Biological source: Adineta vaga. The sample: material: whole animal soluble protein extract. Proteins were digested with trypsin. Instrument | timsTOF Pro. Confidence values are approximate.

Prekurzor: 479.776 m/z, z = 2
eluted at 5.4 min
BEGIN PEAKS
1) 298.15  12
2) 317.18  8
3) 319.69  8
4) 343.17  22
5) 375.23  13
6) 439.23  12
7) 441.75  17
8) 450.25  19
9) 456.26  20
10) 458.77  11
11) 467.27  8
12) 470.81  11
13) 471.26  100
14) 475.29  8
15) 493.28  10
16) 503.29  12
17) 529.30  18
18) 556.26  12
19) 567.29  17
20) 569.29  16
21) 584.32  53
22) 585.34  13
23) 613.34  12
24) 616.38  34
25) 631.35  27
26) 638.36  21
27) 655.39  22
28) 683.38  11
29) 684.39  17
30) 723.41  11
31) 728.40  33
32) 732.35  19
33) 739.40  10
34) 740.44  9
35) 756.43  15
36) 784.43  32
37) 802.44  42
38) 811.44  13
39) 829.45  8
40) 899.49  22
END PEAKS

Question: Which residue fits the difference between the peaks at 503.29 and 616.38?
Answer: The gap comes to 113.09. The residue that fits is leucine or isoleucine (L/I), residue mass 113.08.

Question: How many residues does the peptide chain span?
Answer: Length: 8 residues.

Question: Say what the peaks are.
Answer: 503.29 (y4+), 616.38 (y5+ +I), 802.44 (y7+ +GE), 343.17 (b3+ +RGE), 456.26 (b4+ +I), 584.32 (b5+ +Q), 784.43 (b7+ +VT), 728.40 (y6-NH3+), 439.23 (b4-NH3+), 567.29 (b5-NH3+), 756.43 (a7+), 471.26 (precursor-NH3++)

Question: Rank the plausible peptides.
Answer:
- RGEIQVTR [almost certain, 99%]

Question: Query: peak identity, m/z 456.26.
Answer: You are looking at b4+ at m/z 456.26, which corresponds to the first 4 residues (RGEI), charge 1+.